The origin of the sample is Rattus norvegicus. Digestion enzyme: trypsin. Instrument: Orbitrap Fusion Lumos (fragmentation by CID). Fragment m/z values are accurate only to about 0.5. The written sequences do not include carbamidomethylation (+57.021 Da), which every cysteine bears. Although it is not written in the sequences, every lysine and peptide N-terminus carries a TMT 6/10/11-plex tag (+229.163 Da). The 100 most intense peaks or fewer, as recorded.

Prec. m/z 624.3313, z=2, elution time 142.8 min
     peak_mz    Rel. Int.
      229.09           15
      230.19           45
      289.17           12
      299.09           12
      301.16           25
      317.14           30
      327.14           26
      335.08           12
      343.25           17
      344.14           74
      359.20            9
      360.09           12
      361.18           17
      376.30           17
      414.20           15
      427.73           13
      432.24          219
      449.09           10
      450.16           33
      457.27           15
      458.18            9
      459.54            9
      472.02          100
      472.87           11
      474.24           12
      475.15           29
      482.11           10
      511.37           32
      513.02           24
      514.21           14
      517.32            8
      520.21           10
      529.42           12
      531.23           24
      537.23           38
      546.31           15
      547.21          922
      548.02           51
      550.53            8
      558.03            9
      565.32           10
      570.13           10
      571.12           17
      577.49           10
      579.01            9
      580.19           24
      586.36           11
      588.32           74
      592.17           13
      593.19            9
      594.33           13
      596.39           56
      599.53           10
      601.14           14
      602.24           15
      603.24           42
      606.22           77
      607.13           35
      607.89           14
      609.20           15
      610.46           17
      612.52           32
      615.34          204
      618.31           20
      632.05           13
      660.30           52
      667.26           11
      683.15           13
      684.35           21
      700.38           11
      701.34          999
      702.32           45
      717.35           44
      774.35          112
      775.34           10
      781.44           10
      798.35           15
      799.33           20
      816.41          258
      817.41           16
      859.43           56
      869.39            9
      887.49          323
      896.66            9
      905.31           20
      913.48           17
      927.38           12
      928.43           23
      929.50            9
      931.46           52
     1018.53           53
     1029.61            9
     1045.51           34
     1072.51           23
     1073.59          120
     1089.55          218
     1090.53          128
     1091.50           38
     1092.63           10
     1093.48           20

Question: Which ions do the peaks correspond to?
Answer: 531.23 is y4, 588.32 is y5, 701.34 is y6, 816.41 is y7, 931.46 is y8, 317.14 is b1, 432.24 is b2, 547.21 is b3, 660.30 is b4, 717.35 is b5, 774.35 is b6, 887.49 is b7, 1073.59 is b8, 344.14 is y2-NH3, 684.35 is y6-NH3, 859.43 is a7, 1045.51 is a8, 615.34 is parent-H2O(2+), 548.02 is b3+i, 702.32 is y6+i, 775.34 is b6+i, 817.41 is y7+i

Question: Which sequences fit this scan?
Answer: {"SDDIGGLWR": "99%"}

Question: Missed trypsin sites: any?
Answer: None were missed.

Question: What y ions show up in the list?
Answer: y4, y5, y6, y7 and y8.

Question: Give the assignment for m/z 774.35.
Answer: m/z 774.35 represents b6, namely the first 6 residues (SDDIGG), charge 1+.